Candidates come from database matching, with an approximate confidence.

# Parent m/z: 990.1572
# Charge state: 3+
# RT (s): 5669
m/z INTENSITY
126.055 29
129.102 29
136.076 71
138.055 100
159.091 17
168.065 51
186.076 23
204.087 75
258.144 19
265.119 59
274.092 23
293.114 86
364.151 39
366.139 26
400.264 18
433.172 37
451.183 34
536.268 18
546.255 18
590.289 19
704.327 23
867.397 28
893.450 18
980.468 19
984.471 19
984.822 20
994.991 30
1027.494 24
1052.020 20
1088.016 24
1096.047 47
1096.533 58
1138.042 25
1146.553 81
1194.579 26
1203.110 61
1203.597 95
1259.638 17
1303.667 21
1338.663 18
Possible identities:
#1 YEASILTHD(-h2o)SSIRYLQEIYNSNNQK	15%
#2 YEASILTHDS(-h2o)SIRYLQEIYNSNNQK	10%
#3 YEASILTHDSS(-h2o)IRYLQEIYNSNNQK	10%
Localization is not certain.
Neutral mass: 2967.450 Da
Marked peaks for the leading candidate:
m/z 293.11: b2
m/z 1146.55: y19++
m/z 136.08: immonium Y
m/z 1203.11: y20++
m/z 265.12: a2
m/z 364.15: b3
m/z 433.17: b4-H2O
m/z 451.18: b4
m/z 994.99: b17++
m/z 129.10: y1-H2O
m/z 867.40: y7
m/z 1194.58: y20-NH3++
m/z 1138.04: y19-NH3++
m/z 1027.49: y17++
m/z 704.33: y6
m/z 258.14: y2-NH3
m/z 984.47: p-NH3+++
m/z 980.47: y8
m/z 590.29: y5
m/z 1338.66: y23++
m/z 546.26: b5-H2O
m/z 1259.64: y21++

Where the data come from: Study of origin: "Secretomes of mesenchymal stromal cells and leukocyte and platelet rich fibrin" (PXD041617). In terms of species, the sample is from Homo sapiens. Experimental condition: material: L-PRF conditioned medium; extract: conditioned medium, 3 kDa ultrafiltration. The protease here was trypsin. Acquired on LTQ Orbitrap Elite with HCD.